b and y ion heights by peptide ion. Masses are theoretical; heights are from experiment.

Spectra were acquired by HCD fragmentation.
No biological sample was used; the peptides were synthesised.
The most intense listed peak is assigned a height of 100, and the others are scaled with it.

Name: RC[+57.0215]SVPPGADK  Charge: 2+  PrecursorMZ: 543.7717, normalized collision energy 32
[147.113 66] "y1+"
[262.140 40] "y2+"
[300.650 21] "b5++"
[333.177 19] "y3+"
[487.251 23] "y5+"
[503.239 100] "b4+"
[584.304 83] "y6+"
[600.292 20] "b5+"
[754.366 26] "b7+"
[825.404 26] "b8+"
[940.431 52] "b9+"

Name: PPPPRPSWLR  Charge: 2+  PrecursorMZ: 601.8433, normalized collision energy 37
[175.119 66] "y1+"
[195.113 19] "b2+"
[288.203 3] "y2+"
[389.218 2] "b4+"
[456.264 7] "y7++"
[504.791 60] "y8++"
[553.317 100] "y9++"
[658.367 24] "y5+"
[814.468 4] "y6+"
[911.521 6] "y7+"
[915.484 6] "b8+"
[1008.574 19] "y8+"
[1028.568 10] "b9+"
[1105.626 5] "y9+"

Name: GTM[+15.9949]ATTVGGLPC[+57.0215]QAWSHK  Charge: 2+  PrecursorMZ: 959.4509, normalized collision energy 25
[371.204 17] "y3+"
[377.149 6] "b4+"
[478.197 7] "b5+"
[557.283 13] "y4+"
[628.320 5] "y5+"
[678.313 7] "b7+"
[771.380 5] "y14++"
[880.416 7] "y16++"
[905.440 18] "b10+"
[930.940 5] "y17++"
[1013.462 95] "y8+"
[1126.546 7] "y9+"
[1183.568 25] "y10+"
[1240.589 100] "y11+"
[1339.658 25] "y12+"
[1440.705 25] "y13+"

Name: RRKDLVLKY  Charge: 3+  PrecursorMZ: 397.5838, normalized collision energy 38
[157.108 2] "b2++"
[182.081 29] "y1+"
[221.156 5] "b3++"
[278.669 100] "b4++"
[310.176 5] "y2+"
[313.210 5] "b2+"
[335.211 29] "b5++"
[384.746 45] "b6++"
[441.288 21] "b7++"
[505.335 8] "b8++"
[556.331 5] "b4+"
[669.415 6] "b5+"
[768.484 7] "b6+"
[881.568 2] "b7+"

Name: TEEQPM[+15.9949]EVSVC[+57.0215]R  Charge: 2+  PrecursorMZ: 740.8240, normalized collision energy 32
[175.119 7] "y1+"
[231.098 65] "b2+"
[335.150 12] "y2+"
[360.140 31] "b3+"
[434.218 6] "y3+"
[448.702 3] "y7++"
[488.199 10] "b4+"
[497.228 68] "y8++"
[521.250 40] "y4+"
[561.258 1] "y9++"
[585.251 1] "b5+"
[620.318 18] "y5+"
[749.361 19] "y6+"
[896.396 7] "y7+"
[960.398 1] "b8+"
[993.449 100] "y8+"
[1121.508 7] "y9+"
[1250.550 7] "y10+"

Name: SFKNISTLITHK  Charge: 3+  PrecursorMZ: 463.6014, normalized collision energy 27
[147.113 21] "y1+"
[235.108 15] "b2+"
[249.655 9] "y4++"
[284.172 26] "y2+"
[295.668 3] "b5++"
[306.197 21] "y5++"
[339.184 12] "b6++"
[356.721 15] "y6++"
[363.203 6] "b3+"
[385.219 55] "y3+"
[389.708 5] "b7++"
[400.237 10] "y7++"
[446.250 6] "b8++"
[477.246 22] "b4+"
[498.303 100] "y4+"
[513.801 5] "y9++"
[577.848 40] "y10++"
[590.330 40] "b5+"
[611.388 57] "y5+"
[651.382 7] "y11++"
[677.362 13] "b6+"
[712.435 63] "y6+"
[778.409 28] "b7+"
[799.467 17] "y7+"
[891.493 9] "b8+"
[1026.594 4] "y9+"

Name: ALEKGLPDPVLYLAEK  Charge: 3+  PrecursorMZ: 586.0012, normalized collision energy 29
[147.113 3] "y1+"
[185.128 8] "b2+"
[276.155 5] "y2+"
[314.171 3] "b3+"
[347.193 11] "y3+"
[355.216 1] "b7++"
[368.716 3] "y6++"
[412.729 11] "b8++"
[418.250 1] "y7++"
[442.266 3] "b4+"
[460.277 15] "y4+"
[461.256 32] "b9++"
[466.776 48] "y8++"
[499.287 3] "b5+"
[510.790 3] "b10++"
[524.290 1] "y9++"
[567.332 2] "b11++"
[572.816 2] "y10++"
[612.372 35] "b6+"
[623.340 41] "y5+"
[648.864 1] "b12++"
[709.424 3] "b7+"
[721.916 1] "y13++"
[736.424 100] "y6+"
[740.924 1] "b14++"
[786.438 7] "y14++"
[824.451 97] "b8+"
[835.492 17] "y7+"
[842.980 1] "y15++"
[921.504 7] "b9+"
[932.545 23] "y8+"
[1020.572 12] "b10+"
[1047.572 3] "y9+"
[1133.656 2] "b11+"
[1144.625 4] "y10+"
[1314.730 1] "y12+"

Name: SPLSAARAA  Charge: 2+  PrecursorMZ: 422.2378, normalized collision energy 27
[161.092 1] "y2+"
[185.092 27] "b2+"
[273.653 1] "y6++"
[298.176 11] "b3+"
[317.193 2] "y3+"
[330.195 2] "y7++"
[342.195 1] "b7++"
[377.714 2] "b8++"
[378.722 40] "y8++"
[385.208 5] "b4+"
[388.230 11] "y4+"
[456.245 1] "b5+"
[459.267 26] "y5+"
[527.282 1] "b6+"
[546.299 100] "y6+"
[659.383 55] "y7+"
[683.383 1] "b7+"
[754.421 1] "b8+"
[756.436 2] "y8+"

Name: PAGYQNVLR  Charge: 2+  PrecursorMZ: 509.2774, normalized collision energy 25
[169.097 62] "b2+"
[175.119 13] "y1+"
[226.119 19] "b3+"
[288.203 9] "y2+"
[315.190 1] "y5++"
[387.271 5] "y3+"
[389.182 13] "b4+"
[396.722 2] "y6++"
[425.233 3] "y7++"
[460.751 9] "y8++"
[517.241 7] "b5+"
[629.373 31] "y5+"
[631.283 1] "b6+"
[730.352 4] "b7+"
[792.436 12] "y6+"
[843.436 4] "b8+"
[849.458 100] "y7+"
[920.495 56] "y8+"

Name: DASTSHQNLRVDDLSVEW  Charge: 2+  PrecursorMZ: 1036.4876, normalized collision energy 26
[187.071 2] "b2+"
[205.097 3] "y1+"
[334.140 6] "y2+"
[599.242 6] "b6+"
[633.324 3] "y5+"
[662.816 5] "b12++"
[720.329 19] "b13++"
[727.301 3] "b7+"
[776.871 18] "b14++"
[805.900 4] "y13++"
[820.387 36] "b15++"
[849.416 3] "y14++"
[869.921 31] "b16++"
[899.940 5] "y15++"
[934.443 100] "b17++"
[943.456 14] "y16++"
[954.428 3] "b9+"
[978.974 11] "y17++"
[1110.529 2] "b10+"
[1118.548 4] "y9+"
[1209.597 2] "b11+"
[1324.624 3] "b12+"
[1345.675 4] "y11+"
[1439.651 4] "b13+"
[1473.733 3] "y12+"